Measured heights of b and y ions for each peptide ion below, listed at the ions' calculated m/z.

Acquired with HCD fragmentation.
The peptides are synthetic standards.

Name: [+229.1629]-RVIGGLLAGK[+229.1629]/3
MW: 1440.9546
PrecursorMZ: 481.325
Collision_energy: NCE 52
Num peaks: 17
193.6393 56 b1^2
243.1735 7 b2^2
299.7155 6 b3^2
328.2263 12 b4^2
356.7370 40 b5^2
376.2757 39 y1
386.2713 54 b1
413.2790 9 b6^2
433.2972 100 y2
485.3397 14 b2
504.3343 90 y3
505.3396 18 b8^2
598.4238 5 b3
617.4184 14 y4
655.4453 18 b4
712.4667 55 b5
825.5508 15 b6

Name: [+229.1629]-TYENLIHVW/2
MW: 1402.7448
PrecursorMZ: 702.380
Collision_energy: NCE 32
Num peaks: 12
205.0972 5 y1
304.1656 5 y2
331.2179 1 b1
441.2245 13 y3
494.2812 2 b2
550.8005 68 b7^2
600.3347 15 b8^2
623.3238 5 b3
737.3668 27 b4
850.4508 64 b5
963.5349 100 b6
1100.5938 4 b7

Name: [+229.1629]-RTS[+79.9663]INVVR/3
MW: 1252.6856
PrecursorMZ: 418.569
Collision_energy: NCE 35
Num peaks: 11
175.1190 100 y1
187.1315 2 y3^2
193.6393 25 b1^2
244.1631 17 b2^2
274.1874 41 y2
327.6623 8 b3^2
373.2558 46 y3
441.2258 30 b5^2
487.2987 65 y4
490.7600 10 b6^2
600.3828 19 y5